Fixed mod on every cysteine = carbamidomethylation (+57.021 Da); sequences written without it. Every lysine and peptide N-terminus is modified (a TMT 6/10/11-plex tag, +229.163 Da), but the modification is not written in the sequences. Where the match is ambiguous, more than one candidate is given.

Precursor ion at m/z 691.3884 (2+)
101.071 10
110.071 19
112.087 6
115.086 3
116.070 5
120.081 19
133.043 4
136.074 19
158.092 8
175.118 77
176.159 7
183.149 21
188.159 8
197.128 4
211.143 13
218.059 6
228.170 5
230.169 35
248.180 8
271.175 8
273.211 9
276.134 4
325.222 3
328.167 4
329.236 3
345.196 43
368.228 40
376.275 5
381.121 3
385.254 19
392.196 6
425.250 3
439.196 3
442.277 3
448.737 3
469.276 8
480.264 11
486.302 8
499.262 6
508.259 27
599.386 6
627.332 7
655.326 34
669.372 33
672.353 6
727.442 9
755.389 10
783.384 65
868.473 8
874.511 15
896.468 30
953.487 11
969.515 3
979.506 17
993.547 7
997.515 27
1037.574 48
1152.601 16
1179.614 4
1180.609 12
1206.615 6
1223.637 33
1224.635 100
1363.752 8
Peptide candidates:
- DYFQITPIR, 99%
Intensity explained: 65%
Backbone bonds with an ion: 7 of 8
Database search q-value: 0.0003
Precursor neutral mass: 1380.762 Da
Ion assignments: 175.118 y1; 385.254 y3; 486.302 y4; 599.386 y5; 727.442 y6; 874.511 y7; 1037.574 y8; 345.196 b1; 508.259 b2; 655.326 b3; 783.384 b4; 896.468 b5; 997.515 b6; 158.092 y1-NH3; 271.175 y2-NH3; 368.228 y3-NH3; 469.276 y4-NH3; 979.506 b6-H2O; 480.264 a2; 627.332 a3; 755.389 a4; 868.473 a5; 969.515 a6; 183.149 int. PI-CO; 211.143 int. PI; 276.134 int. FQ; 439.196 int. YFQ; 101.071 immonium Q; 112.087 immonium R-NH3; 120.081 immonium F; 136.074 immonium Y; 230.169 whole tag

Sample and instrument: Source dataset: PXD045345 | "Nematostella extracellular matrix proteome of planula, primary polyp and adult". Sampled organism(s): Nematostella vectensis. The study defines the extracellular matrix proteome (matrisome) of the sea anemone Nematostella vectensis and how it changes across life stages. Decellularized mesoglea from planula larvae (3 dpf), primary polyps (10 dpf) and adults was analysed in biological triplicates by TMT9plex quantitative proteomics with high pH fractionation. The sample: material: decellularized mesoglea (extracellular matrix). The enzyme used for digestion was trypsin. The instrument was Q Exactive.